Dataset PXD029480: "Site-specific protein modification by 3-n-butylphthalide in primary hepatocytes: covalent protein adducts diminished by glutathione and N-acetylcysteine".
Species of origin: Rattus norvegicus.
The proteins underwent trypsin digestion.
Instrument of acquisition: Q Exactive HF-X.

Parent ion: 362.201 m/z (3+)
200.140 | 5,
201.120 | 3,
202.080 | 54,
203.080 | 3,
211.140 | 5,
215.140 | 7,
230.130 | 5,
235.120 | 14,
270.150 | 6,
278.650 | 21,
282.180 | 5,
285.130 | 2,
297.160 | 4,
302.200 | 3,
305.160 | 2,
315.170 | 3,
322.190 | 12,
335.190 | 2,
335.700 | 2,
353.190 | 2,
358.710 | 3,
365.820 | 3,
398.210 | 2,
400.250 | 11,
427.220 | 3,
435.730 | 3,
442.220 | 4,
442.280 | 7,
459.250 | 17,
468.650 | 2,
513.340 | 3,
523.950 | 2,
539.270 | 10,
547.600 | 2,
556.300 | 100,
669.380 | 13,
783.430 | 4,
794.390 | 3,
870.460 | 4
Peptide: TLSNLPHFR (confidence 0.99)
Modifications: none; Molecular formula: C49H77N15O13; Matched intensity: 63%; Cleavages seen: 6 of 8; Precursor neutral mass: 1083.581 Da; Peptide ends: one end was not made by the enzyme
Fragment assignments:
200.140 | 5 <unknown>,
201.120 | 3 <unknown>,
202.080 | 54 <unknown>,
203.080 | 3 <unknown>,
211.140 | 5 <unknown>,
215.140 | 7 <b2>,
230.130 | 5 <y3++>,
235.120 | 14 <int. PH>,
270.150 | 6 <unknown>,
278.650 | 21 <y4++>,
282.180 | 5 <unknown>,
285.130 | 2 <unknown>,
297.160 | 4 <unknown>,
302.200 | 3 <unknown>,
305.160 | 2 <y2-NH3>,
315.170 | 3 <unknown>,
322.190 | 12 <y2>,
335.190 | 2 <y5++>,
335.700 | 2 <unknown>,
353.190 | 2 <unknown>,
358.710 | 3 <unknown>,
365.820 | 3 <unknown>,
398.210 | 2 <b4-H2O>,
400.250 | 11 <unknown>,
427.220 | 3 <y7-NH3++>,
435.730 | 3 <y7++>,
442.220 | 4 <y3-NH3>,
442.280 | 7 <unknown>,
459.250 | 17 <y3>,
468.650 | 2 <unknown>,
513.340 | 3 <unknown>,
523.950 | 2 <unknown>,
539.270 | 10 <y4-NH3>,
547.600 | 2 <unknown>,
556.300 | 100 <y4>,
669.380 | 13 <y5>,
783.430 | 4 <y6>,
794.390 | 3 <unknown>,
870.460 | 4 <y7>